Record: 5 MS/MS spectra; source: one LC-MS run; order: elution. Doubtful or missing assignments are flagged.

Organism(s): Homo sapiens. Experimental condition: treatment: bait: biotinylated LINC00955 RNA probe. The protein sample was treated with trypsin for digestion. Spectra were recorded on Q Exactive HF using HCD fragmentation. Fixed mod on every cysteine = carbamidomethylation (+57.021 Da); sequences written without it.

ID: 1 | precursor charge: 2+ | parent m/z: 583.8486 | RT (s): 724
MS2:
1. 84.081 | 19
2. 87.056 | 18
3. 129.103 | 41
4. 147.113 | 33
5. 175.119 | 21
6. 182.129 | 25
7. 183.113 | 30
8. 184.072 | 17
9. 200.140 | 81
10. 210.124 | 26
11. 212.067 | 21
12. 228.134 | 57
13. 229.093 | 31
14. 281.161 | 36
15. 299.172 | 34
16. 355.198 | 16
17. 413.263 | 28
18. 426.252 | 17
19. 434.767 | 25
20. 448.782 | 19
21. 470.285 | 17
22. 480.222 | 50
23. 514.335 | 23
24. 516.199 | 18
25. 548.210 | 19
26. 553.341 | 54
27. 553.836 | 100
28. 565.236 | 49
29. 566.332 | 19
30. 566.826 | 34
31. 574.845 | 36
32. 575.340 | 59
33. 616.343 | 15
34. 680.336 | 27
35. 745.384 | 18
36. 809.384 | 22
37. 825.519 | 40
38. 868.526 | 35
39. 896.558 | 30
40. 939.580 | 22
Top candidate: QVAPEKPVK[+43.0058]K
Assignment confidence: 35%
Interpreted peaks:
a2: 200.140
parent-NH3++: 575.340
b2: 228.134
y1-H2O: 129.103
parent-H2O++: 574.845
b3-H2O: 281.161
y7: 868.526
b3: 299.172
y1: 147.113
b2-H2O: 210.124
y7++: 434.767
y4: 514.335
imm K-NH3: 84.081
y8++: 470.285
y7-NH3++: 426.252
int(PEK): 355.198

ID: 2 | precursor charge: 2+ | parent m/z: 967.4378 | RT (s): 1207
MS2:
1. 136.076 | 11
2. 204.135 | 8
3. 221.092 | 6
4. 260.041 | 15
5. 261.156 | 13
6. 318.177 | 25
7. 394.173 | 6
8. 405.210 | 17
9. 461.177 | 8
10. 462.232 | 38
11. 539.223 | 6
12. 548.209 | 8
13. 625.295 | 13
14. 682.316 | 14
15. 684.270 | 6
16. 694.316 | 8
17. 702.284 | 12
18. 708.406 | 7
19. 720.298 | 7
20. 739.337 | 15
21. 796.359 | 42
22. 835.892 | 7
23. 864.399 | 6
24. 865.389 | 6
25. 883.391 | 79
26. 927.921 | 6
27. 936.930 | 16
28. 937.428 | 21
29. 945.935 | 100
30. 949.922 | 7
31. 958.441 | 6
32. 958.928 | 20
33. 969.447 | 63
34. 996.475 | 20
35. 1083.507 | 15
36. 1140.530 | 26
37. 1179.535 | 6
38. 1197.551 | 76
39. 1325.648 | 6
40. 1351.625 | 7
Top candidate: not identified

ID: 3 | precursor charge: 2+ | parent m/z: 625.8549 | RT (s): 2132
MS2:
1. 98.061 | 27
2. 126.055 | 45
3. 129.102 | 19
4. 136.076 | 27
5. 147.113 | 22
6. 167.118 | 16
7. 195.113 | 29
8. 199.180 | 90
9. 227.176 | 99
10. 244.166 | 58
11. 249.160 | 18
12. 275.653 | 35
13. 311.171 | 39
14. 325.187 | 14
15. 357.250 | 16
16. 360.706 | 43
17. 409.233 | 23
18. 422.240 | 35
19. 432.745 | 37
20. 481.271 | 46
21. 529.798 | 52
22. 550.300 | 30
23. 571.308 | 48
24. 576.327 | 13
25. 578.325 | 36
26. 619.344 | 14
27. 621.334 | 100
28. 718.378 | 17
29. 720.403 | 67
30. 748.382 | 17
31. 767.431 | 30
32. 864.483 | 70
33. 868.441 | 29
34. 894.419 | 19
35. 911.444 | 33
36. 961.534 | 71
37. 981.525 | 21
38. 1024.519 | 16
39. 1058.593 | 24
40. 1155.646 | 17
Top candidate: LLIYETEAK[+43.0058]K
Assignment confidence: 90%
Modifications: carbamylation on K9
Precursor error: +2.8 ppm
Share of listed intensity explained: 24%
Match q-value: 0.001
Species: Homo sapiens
Interpreted peaks:
b2: 227.176
a2: 199.180
y7: 911.444
imm Y: 136.076
y1: 147.113
y1-H2O: 129.102
y7-NH3: 894.419
y6: 748.382
y8: 1024.519
y5: 619.344

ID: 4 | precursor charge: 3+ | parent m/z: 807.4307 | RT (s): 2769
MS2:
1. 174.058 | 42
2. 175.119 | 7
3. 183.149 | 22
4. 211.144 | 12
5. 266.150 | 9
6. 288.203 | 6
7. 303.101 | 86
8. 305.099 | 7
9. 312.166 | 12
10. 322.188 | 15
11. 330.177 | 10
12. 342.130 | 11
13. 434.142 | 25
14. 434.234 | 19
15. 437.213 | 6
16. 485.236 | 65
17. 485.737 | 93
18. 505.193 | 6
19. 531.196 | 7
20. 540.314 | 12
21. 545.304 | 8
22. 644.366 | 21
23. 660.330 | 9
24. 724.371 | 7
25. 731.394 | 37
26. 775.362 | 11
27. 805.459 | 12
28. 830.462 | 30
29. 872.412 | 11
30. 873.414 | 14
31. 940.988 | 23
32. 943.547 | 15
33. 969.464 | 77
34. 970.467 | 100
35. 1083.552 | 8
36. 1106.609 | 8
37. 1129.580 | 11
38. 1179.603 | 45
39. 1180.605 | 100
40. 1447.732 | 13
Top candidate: ASK[+43.0058]PLPPAPAPDEYLVSPITGEK
Assignment confidence: 40%
Interpreted peaks:
y7: 731.394
y8: 830.462
y18++: 940.988
y6: 644.366
y9: 943.547
y13: 1447.732
b3-H2O: 312.166
b8: 805.459
b5: 540.314
int(PDE): 342.130
b3: 330.177
int(PPA): 266.150
y10: 1106.609
y13++: 724.371
int(PDEY): 505.193

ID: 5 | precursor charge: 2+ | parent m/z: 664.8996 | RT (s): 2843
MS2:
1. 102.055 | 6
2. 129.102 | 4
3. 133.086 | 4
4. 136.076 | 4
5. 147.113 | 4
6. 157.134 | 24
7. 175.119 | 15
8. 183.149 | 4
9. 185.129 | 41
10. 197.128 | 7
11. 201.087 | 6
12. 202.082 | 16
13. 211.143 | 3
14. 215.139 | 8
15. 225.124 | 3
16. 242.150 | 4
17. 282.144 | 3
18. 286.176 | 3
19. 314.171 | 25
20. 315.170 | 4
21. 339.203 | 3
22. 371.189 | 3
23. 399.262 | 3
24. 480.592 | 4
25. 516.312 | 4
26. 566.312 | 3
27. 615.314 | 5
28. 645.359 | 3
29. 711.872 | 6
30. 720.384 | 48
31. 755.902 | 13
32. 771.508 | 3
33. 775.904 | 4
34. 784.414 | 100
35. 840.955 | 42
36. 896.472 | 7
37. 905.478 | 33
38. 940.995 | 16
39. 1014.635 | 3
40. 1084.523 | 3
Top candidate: no confident match